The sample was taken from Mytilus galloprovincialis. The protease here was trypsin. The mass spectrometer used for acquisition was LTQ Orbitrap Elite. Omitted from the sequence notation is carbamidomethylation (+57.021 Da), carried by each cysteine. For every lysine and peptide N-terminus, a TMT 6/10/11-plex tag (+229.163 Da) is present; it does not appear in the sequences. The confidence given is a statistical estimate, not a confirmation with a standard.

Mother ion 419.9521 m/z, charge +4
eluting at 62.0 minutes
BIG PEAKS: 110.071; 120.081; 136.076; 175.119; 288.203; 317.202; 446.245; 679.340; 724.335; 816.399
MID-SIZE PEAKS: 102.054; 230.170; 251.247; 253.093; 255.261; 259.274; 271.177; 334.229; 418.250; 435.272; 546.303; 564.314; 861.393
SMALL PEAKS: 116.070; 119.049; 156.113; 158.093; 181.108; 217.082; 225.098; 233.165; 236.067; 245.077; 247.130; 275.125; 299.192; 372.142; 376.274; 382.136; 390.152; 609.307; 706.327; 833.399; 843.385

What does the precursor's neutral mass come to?
Multiplying (m/z − 1.00728) by 4 gives a neutral mass of 1675.779 Da.

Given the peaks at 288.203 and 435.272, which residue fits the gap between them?
The residue matching the gap of 147.069 is phenylalanine (F), residue mass 147.068.

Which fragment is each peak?
E immonium (102.054) | H immonium (110.071) | F immonium (120.081) | Y immonium (136.076) | y1-NH3 (158.093) | y1 (175.119) | DE-CO internal (217.082) | DH-CO internal (225.098) | tag ion (230.170) | DE internal (245.077) | HH-CO internal (247.130) | DH internal (253.093) | y2-NH3 (271.177) | HH internal (275.125) | y2 (288.203) | b1 (317.202) | HDE internal (382.136) | DHH internal (390.152) | a2 (418.250) | y3 (435.272) | b2 (446.245) | y4-H2O (546.303) | y4 (564.314) | b3 (609.307) | y5 (679.340) | b4-H2O (706.327) | b4 (724.335) | y6 (816.399) | a5 (833.399) | b5-H2O (843.385) | b5 (861.393)

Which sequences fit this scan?
SEYDHHDEFLR - confident, 99%

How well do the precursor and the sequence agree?
Since the calculated m/z is 419.9521, the error works out to 0.0 ppm.

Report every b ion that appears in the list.
b1, b2, b3, b4 and b5.

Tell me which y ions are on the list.
y1, y2, y3, y4, y5 and y6.

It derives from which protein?
Uncharacterized protein (MGAL_10B084806, A0A8B6GUZ7), residues 81 to 91.